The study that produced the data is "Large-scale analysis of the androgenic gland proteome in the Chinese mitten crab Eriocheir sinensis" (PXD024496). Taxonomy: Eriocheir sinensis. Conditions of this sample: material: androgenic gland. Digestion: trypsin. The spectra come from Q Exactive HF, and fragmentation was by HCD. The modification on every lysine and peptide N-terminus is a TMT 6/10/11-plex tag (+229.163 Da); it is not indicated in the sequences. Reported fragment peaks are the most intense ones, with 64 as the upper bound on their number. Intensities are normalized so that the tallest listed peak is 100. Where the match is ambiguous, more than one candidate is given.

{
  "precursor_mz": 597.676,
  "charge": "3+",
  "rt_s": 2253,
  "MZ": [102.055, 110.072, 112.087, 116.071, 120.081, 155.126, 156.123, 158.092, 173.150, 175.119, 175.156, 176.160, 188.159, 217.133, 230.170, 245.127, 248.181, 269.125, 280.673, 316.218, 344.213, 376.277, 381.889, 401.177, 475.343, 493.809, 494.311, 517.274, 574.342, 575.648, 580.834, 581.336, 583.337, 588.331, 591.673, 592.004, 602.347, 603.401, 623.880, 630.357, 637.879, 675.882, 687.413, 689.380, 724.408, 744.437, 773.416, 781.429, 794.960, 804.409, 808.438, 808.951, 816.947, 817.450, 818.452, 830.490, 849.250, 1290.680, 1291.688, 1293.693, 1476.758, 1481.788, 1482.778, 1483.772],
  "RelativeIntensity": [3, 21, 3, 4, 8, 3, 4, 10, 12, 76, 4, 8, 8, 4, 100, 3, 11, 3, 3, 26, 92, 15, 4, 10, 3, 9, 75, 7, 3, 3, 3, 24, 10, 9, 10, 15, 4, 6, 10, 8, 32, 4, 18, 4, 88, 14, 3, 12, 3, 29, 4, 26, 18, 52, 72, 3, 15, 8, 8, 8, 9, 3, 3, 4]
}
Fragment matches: y1 +R at 175.12; y4 +VNE at 517.27; y5 +L at 630.36; y6²⁺ +K at 494.31; y8²⁺ +TD at 602.35; y9²⁺ +F at 675.88; y10²⁺ +P at 724.41; b1 +N at 344.21; b3 +PF at 588.33; b4 +T at 689.38; b5 +D at 804.41; b6²⁺ +K at 581.34; b7²⁺ +L at 637.88; b8²⁺ +V at 687.41; b9²⁺ +N at 744.44; b10²⁺ +E at 808.95; y1-NH3 at 158.09; y3-NH3 at 401.18; a1 at 316.22; p-H2O³⁺ at 591.67; p-NH3³⁺ at 592.00; internal-PF-CO at 217.13; internal-PF at 245.13; internal-TDK at 574.34; immonium E at 102.06; immonium R-NH3 at 112.09; immonium F at 120.08; tag ion at 230.17
Best candidate: NPFTDKLVNER
Match confidence: confident
Other possibilities: none in contention
Modified residues: only the fixed ones
Elemental formula: C74[13C]8H133N19[15N]2O23
Calculated monoisotopic mass: 1790.0092 Da
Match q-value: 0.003
From protein: Sodium/potassium-transporting ATPase subunit alpha (R4VGQ9)
Residues: 852-862
Stretches of unproven order: none